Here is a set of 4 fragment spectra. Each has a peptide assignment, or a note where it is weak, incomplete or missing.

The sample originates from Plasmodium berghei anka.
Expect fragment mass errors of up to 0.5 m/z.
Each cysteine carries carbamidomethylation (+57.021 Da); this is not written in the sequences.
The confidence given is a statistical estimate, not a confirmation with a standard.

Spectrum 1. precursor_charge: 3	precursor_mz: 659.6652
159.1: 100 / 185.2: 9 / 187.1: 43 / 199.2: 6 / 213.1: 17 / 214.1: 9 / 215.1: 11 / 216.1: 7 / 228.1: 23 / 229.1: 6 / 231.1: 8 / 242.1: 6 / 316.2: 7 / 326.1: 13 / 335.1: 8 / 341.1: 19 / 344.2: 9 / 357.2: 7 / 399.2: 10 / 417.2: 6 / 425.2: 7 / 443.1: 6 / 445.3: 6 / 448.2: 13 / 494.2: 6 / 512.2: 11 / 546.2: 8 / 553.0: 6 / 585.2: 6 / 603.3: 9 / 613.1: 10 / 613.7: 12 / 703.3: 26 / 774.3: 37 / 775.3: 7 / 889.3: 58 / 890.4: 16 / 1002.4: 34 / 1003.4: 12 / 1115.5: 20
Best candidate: unknown

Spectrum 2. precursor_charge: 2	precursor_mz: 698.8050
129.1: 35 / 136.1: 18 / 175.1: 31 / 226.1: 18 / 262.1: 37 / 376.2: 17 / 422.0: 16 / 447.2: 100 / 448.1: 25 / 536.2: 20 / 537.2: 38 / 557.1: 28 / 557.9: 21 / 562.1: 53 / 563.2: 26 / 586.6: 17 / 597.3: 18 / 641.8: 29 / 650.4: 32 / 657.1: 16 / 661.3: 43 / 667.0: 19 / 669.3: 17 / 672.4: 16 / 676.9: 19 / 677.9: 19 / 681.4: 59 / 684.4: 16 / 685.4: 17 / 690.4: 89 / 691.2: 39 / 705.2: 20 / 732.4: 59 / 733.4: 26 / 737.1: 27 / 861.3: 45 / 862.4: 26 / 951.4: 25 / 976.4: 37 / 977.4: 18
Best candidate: not identified

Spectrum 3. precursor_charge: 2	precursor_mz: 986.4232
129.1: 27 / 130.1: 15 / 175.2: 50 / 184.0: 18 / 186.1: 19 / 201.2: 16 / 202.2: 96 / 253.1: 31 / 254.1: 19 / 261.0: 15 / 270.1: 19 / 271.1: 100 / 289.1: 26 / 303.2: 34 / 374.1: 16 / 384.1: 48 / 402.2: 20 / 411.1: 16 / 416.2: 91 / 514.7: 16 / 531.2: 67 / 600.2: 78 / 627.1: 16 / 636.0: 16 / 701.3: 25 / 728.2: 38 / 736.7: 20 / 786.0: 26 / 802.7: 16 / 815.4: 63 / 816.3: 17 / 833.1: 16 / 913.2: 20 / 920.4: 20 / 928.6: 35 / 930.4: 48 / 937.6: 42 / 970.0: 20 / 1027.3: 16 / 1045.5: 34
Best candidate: NSSIANNQDDSKS[+79.9663]DIQR, 0.70 or NSSIANNQDDS[+79.9663]KSDIQR, 0.30
Identified fragments for the leading candidate: 175.2 (y_1), 184.0 (b_2-H2O), 202.2 (b_2), 261.0 (a_3), 271.1 (b_3-H2O), 289.1 (b_3), 303.2 (y_2), 374.1 (a_4), 384.1 (b_4-H2O), 402.2 (b_4), 416.2 (y_3), 514.7 (y_8²⁺), 531.2 (y_4), 701.3 (b_7), 786.0 (y_13²⁺), 815.4 (y_7-H3PO4), 816.3 (y_7-H3PO4+i), 920.4 (y_16-H2O²⁺), 930.4 (y_8-H3PO4), 937.6 (parent-H3PO4²⁺), 1045.5 (y_9-H3PO4)

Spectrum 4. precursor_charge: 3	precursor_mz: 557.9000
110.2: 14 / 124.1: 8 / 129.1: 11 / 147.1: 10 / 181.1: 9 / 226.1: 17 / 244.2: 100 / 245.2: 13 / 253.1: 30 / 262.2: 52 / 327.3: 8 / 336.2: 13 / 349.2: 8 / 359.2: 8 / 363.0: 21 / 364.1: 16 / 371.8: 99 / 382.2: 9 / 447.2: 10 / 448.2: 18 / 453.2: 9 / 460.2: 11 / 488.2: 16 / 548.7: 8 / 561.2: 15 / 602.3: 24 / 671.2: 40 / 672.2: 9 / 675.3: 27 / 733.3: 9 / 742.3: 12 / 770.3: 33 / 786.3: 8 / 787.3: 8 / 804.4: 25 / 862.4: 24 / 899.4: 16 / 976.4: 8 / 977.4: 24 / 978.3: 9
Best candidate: DRSENS[+79.9663]VENTTDPK, 0.95
Calculated monoisotopic mass: 1670.6785 Da; Mass error: -0.2 ppm; Backbone bonds with an ion: 8 of 13; Residues the ladder does not order: D1-E4, S6-V7, T11-D12
Identified fragments: 129.1 (y_1-H2O), 147.1 (y_1), 226.1 (y_2-H2O), 244.2 (y_2), 336.2 (b_6-H3PO4²⁺), 359.2 (y_3 or b_3), 460.2 (y_4), 488.2 (b_4), 561.2 (y_5), 602.3 (b_5), 671.2 (b_6-H3PO4), 672.2 (b_6-H3PO4+i), 675.3 (y_6), 786.3 (y_7-H2O), 787.3 (y_7-NH3), 804.4 (y_7), 899.4 (b_8-H3PO4)